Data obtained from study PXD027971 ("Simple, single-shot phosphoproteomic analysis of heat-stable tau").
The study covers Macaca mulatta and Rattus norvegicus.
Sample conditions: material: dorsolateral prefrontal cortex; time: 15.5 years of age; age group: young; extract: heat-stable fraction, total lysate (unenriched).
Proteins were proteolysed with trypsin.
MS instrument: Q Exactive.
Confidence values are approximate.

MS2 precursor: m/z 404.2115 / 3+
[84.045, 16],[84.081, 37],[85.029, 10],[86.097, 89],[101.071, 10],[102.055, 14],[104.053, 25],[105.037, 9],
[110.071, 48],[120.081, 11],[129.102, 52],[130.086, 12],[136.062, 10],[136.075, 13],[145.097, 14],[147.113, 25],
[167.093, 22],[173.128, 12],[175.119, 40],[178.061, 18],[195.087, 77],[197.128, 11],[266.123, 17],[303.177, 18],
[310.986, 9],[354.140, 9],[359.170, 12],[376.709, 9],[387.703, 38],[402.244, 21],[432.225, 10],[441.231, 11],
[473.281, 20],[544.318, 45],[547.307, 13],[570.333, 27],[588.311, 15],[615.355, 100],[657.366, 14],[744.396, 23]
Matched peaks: 175.119 y1; 303.177 y2; 402.244 y3; 473.281 y4; 570.333 y5; 657.366 y6; 744.396 y7; 441.231 y8++; 432.225 y8-H2O++; 173.128 a2; 354.140 internal-SEH; 84.045 imm E-H2O; 86.097 imm L/I; 101.071 imm Q; 102.055 imm E; 110.071 imm H
Proposed peptide: LSEHSSPAVQR
Assignment confidence: 99%
Bonds covered: 8 of 10; Protein match: Protein phosphatase 1 regulatory subunit 1B (PPP1R1B, A0A5F7ZH72); Organism: Macaca mulatta; Neutral mass: 1209.613 Da; Stretches of unproven order: L1-E3